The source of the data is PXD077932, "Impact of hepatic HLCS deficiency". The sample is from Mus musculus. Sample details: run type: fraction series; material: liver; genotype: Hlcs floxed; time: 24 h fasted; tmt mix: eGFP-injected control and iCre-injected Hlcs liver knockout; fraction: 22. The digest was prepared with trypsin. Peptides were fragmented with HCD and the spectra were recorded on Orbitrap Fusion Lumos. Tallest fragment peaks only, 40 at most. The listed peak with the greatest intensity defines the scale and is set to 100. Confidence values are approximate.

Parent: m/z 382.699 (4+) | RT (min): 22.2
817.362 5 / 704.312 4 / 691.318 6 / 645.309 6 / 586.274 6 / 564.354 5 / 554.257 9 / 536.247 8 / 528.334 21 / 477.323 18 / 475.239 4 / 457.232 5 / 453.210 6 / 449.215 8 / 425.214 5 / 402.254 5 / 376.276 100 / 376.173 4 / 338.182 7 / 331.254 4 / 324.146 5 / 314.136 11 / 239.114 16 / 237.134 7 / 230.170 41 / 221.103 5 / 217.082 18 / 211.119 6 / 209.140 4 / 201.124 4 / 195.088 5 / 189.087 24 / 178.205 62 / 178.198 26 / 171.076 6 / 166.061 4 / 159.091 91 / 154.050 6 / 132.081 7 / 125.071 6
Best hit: SEVHTHWSSTK[+229.1629]
Confidence: 99%
Elemental formula: C64[13C]4H103N18[15N]O21
Monoisotopic mass: 1526.7680 Da
Explained intensity: 66%
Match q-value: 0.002
Protein match: Apolipoprotein B-100 (Apob, E9Q414)
Position in protein: 1135-1145
Observed mass: 1526.767 Da
Stretches of unproven order: S1-E2, V3-H4, W7-S8
Fragment ions:
m/z 159.09: W immonium
m/z 189.09: a2
m/z 209.14: int. VH-CO
m/z 211.12: int. HT-CO
m/z 217.08: b2
m/z 221.10: int. HT-H2O
m/z 230.17: cleaved tag
m/z 237.13: int. VH
m/z 239.11: int. HT
m/z 324.15: int. HW
m/z 338.18: int. VHT
m/z 376.17: int. HTH
m/z 376.28: y1
m/z 425.21: a4
m/z 453.21: b4
m/z 475.24: int. VHTH
m/z 477.32: y2
m/z 536.25: b5-H2O
m/z 554.26: b5
m/z 564.35: y3
m/z 691.32: b6